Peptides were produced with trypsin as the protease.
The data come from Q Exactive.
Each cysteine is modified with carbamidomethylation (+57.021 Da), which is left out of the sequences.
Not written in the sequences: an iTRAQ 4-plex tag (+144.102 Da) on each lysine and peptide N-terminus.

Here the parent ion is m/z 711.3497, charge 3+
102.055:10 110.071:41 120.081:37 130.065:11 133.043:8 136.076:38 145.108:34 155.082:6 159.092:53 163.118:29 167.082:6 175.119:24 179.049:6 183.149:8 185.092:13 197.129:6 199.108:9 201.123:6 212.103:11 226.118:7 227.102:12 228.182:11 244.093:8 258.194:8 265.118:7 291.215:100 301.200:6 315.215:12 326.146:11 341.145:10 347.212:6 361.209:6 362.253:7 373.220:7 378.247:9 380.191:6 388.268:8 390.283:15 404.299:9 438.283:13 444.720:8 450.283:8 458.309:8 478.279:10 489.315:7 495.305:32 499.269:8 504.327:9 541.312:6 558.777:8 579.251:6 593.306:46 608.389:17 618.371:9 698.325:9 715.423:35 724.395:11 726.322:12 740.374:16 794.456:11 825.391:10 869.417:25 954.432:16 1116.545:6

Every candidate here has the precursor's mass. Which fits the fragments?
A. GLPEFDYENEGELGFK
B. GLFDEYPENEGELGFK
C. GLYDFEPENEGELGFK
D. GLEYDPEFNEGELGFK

GLYDFEPENEGELGFK, labeled C.

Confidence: confident
Annotation: 102.055 imm E; 120.081 imm F; 136.076 imm Y; 145.108 tag ion; 291.215 y1; 315.215 b2; 341.145 int. PEN; 438.283 y2; 450.283 a3; 478.279 b3; 495.305 y3; 593.306 b4; 608.389 y4; 740.374 b5; 794.456 y6; 869.417 b6